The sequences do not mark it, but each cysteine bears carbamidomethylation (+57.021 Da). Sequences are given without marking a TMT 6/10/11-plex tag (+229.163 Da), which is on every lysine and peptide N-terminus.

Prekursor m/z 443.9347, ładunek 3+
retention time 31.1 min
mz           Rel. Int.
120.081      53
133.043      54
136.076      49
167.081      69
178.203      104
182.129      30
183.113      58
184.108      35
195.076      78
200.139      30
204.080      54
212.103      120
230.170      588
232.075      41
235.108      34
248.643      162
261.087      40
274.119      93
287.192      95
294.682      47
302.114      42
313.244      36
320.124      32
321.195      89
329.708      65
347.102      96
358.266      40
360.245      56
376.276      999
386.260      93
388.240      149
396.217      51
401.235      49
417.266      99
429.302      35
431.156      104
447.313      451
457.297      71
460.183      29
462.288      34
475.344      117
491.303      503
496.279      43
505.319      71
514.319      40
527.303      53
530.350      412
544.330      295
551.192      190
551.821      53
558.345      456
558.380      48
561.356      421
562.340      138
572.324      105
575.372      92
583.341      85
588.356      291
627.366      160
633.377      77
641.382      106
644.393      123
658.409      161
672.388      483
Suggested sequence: GTGLNPNAK
P(correct): 99%
Formula: C52[13C]8H102N14[15N]2O17; Matched intensity: 59%; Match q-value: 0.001; Source protein: La-related protein 4 (Larp4, Q8BWW4); Protein's organism: Mus musculus
Fragment assignments:
* 184.108 = int(NP-CO)
* 212.103 = int(NP)
* 230.170 = tag ion
* 287.192 = b_1
* 321.195 = y_4-NH3 2+
* 329.708 = y_4 2+
* 358.266 = y_1-H2O
* 360.245 = a_2
* 376.276 = y_1
* 388.240 = b_2
* 417.266 = a_3
* 429.302 = y_2-H2O
* 447.313 = y_2
* 530.350 = a_4
* 544.330 = y_3-NH3
* 558.345 = b_4
* 561.356 = y_3
* 641.382 = y_4-NH3
* 644.393 = a_5
* 658.409 = y_4
* 672.388 = b_5

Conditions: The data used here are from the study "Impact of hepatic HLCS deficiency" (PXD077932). Source species: Mus musculus. Sample details: run type: fraction series; material: liver; genotype: Hlcs floxed; time: 24 h fasted; tmt mix: eGFP-injected control and iCre-injected Hlcs liver knockout; fraction: 4. Digestion protease: trypsin. Acquisition details: instrument Orbitrap Fusion Lumos, fragmentation HCD.